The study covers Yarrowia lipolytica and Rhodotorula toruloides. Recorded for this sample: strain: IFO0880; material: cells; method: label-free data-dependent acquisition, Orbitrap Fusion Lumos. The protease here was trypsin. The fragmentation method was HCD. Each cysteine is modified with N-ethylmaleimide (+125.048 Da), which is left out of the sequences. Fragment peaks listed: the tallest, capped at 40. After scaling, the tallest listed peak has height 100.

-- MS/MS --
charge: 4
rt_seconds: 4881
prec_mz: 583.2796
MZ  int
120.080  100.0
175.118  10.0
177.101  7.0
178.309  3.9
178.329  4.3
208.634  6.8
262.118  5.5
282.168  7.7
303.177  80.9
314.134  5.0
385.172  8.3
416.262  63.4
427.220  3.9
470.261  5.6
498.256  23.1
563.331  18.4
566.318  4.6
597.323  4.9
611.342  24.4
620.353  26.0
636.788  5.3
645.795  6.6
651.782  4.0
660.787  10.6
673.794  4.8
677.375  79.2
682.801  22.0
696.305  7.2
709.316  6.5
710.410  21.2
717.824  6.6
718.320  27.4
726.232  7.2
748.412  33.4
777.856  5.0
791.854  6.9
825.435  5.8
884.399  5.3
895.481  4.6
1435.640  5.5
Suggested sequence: no confident match